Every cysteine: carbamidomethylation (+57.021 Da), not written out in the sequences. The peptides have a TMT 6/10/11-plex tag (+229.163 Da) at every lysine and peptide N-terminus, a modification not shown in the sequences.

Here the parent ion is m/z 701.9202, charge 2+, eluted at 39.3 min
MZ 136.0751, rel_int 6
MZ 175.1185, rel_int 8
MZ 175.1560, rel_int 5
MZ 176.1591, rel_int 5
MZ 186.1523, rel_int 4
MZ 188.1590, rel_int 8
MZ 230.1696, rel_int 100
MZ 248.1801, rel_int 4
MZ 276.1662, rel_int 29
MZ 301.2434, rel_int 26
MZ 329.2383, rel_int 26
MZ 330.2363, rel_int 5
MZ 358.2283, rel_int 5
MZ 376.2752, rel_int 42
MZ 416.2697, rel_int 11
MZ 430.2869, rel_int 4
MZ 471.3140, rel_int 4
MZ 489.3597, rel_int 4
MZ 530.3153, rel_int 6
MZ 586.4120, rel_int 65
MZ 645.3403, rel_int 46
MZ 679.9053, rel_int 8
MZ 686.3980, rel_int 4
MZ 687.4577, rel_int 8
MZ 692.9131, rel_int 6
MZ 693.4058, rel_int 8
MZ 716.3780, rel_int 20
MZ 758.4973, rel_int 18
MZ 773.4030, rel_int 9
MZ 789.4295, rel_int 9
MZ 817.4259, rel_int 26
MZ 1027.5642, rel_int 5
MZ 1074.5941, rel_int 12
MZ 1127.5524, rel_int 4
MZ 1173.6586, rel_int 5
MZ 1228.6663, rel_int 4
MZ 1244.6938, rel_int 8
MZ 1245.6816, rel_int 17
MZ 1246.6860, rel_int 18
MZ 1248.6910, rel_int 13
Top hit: VSNDATPLK [99%]
PTMs: only the fixed ones; Error: +1.8 ppm; Source protein: Bromodomain adjacent to zinc finger domain protein 2B (Baz2b, A2AUY4); Location: 519-527; Organism: Mus musculus
Explained peaks:
ion	m/z
cleaved tag	230.1696
a1	301.2434
b1	329.2383
y1	376.2752
b2	416.2697
y2	489.3597
b3	530.3153
y3	586.4120
b4	645.3403
y4	687.4577
p-18^2	692.9131
p-17^2	693.4058
b5	716.3780
y5	758.4973
a6	789.4295
b6	817.4259
b8	1027.5642
y8	1074.5941

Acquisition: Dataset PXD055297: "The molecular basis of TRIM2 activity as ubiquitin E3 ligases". The study's record names Homo sapiens and Mus musculus. The sample: method: TMT isobaric labelling, high pH reversed-phase fractionation, nanoLC-MS/MS DDA; fraction: fraction 11. Protease used: trypsin. Fragmentation type: HCD.